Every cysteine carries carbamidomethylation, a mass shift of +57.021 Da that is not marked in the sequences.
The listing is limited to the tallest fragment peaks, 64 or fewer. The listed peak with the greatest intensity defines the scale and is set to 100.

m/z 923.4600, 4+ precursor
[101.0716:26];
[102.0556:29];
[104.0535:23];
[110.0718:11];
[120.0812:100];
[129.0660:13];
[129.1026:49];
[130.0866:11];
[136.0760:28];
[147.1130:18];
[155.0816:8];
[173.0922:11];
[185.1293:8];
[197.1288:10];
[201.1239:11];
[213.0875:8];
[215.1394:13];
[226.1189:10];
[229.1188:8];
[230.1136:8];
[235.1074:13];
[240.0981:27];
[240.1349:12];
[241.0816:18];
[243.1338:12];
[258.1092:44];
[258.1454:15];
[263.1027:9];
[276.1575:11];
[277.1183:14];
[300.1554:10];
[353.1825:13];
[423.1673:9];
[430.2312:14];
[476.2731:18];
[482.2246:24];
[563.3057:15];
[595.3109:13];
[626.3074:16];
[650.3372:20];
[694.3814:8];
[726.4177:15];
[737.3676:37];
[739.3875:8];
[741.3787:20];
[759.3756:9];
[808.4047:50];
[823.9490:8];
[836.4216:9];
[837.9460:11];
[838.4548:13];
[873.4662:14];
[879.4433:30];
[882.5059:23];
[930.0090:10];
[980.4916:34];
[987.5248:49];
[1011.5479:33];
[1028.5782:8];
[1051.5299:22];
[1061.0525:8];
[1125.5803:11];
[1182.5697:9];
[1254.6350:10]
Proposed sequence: EIVRDIKEKLCYVALDFEQEMAMAASSSSLEK [90%]
Mods: only the fixed ones | Precursor mass error: +3.2 ppm | Share of listed intensity explained: 58% | Source protein: POTE ankyrin domain family member I (POTEI, P0CG38) | Position in protein: 907-938 | Organism: Homo sapiens | Order taken from the database: E1-I2, V3-I6, K7-V13, A14-M23, S29-L30
Peak labels:
[101.0716:26] <immonium Q>;
[102.0556:29] <a1>;
[104.0535:23] <immonium M>;
[110.0718:11] <none>;
[120.0812:100] <immonium F>;
[129.0660:13] <none>;
[129.1026:49] <y1-H2O>;
[130.0866:11] <y1-NH3>;
[136.0760:28] <immonium Y>;
[147.1130:18] <y1>;
[155.0816:8] <none>;
[173.0922:11] <none>;
[185.1293:8] <AL internal>;
[197.1288:10] <none>;
[201.1239:11] <SL internal>;
[213.0875:8] <none>;
[215.1394:13] <a2>;
[226.1189:10] <none>;
[229.1188:8] <DI internal>;
[230.1136:8] <AAS internal>;
[235.1074:13] <DF-CO internal>;
[240.0981:27] <EQ-H2O internal>;
[240.1349:12] <none>;
[241.0816:18] <none>;
[243.1338:12] <b2>;
[258.1092:44] <EQ internal>;
[258.1454:15] <y2-H2O>;
[263.1027:9] <DF internal>;
[276.1575:11] <y2>;
[277.1183:14] <FE internal>;
[300.1554:10] <ALD internal>;
[353.1825:13] <none>;
[423.1673:9] <CYV internal>;
[430.2312:14] <none>;
[476.2731:18] <y4>;
[482.2246:24] <none>;
[563.3057:15] <y5>;
[595.3109:13] <none>;
[626.3074:16] <none>;
[650.3372:20] <y6>;
[694.3814:8] <none>;
[726.4177:15] <b6>;
[737.3676:37] <y7>;
[739.3875:8] <none>;
[741.3787:20] <none>;
[759.3756:9] <none>;
[808.4047:50] <y8>;
[823.9490:8] <b13^2>;
[836.4216:9] <none>;
[837.9460:11] <none>;
[838.4548:13] <none>;
[873.4662:14] <none>;
[879.4433:30] <y9>;
[882.5059:23] <none>;
[930.0090:10] <none>;
[980.4916:34] <none>;
[987.5248:49] <none>;
[1011.5479:33] <none>;
[1028.5782:8] <none>;
[1051.5299:22] <none>;
[1061.0525:8] <none>;
[1125.5803:11] <none>;
[1182.5697:9] <none>;
[1254.6350:10] <none>

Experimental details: The sample is from Homo sapiens. The sample: material: peripheral blood mononuclear cells; treatment: inflammatory stimulation; extract: nuclear proteins; method: Q Exactive LC-MS/MS. The enzyme used for digestion was trypsin. The fragmentation method was HCD.